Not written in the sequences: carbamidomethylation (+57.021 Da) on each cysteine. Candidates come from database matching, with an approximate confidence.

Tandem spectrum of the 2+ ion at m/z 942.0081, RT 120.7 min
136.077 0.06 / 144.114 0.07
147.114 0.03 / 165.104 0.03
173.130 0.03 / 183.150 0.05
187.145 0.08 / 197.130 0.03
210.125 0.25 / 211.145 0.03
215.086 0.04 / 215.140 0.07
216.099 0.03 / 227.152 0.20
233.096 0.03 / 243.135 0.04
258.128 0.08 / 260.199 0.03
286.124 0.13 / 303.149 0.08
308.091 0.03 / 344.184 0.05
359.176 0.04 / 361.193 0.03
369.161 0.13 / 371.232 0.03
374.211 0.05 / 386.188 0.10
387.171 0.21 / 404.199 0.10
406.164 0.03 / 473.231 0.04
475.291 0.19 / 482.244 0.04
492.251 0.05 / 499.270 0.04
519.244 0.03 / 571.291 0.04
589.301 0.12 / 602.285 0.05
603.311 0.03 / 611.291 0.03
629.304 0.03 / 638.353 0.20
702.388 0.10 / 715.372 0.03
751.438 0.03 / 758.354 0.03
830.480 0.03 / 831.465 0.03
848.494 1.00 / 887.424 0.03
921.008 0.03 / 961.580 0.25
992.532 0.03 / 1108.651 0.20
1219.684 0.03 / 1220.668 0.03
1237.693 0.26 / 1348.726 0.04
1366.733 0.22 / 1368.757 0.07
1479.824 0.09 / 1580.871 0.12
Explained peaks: 147.11 y1 +K | 260.20 y2 +I | 475.29 y4 +SQ | 638.35 y5 +Y | 751.44 y6 +I | 848.49 y7 +P | 961.58 y8 +L | 1108.65 y9 +F | 1237.69 y10 +E | 1366.73 y11 +E | 1479.82 y12 +L | 1580.87 y13 +T | 303.15 b2 +K(carb)M | 404.20 b3 +T | 371.23 y3-NH3 | 830.48 y7-H2O | 831.47 y7-NH3 | 1219.68 y10-H2O | 1220.67 y10-NH3 | 1348.73 y11-H2O | 286.12 b2-NH3 | 386.19 b3-H2O | 387.17 b3-NH3 | 499.27 b4-H2O | 629.30 b5-NH3 | 144.11 a1 | 183.15 int LP-CO | 187.15 int TL-CO | 197.13 int TL-H2O | 211.15 int LP | 215.09 int MT-H2O | 215.14 int TL | 216.10 int SQ | 233.10 int MT | 243.14 int LE | 344.18 int TLE | 374.21 int PIY | 406.16 int EEF | 473.23 int TLEE | 492.25 int IYSQ | 589.30 int PIYSQ | 702.39 int PIYSQI | 136.08 Y immonium
Candidates, best first:
1. K(carb)MTLEEFLPIYSQIK, probability 0.80
2. (carb)-KMTLEEFLPIYSQIK, probability 0.05

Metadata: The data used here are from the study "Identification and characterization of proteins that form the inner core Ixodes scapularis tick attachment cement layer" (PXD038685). Species in the dataset: Ixodes scapularis and Oryctolagus cuniculus. Recorded for this sample: extract: urea protein extract, trypsin digest. Protease: trypsin. The instrument was Q Exactive HF.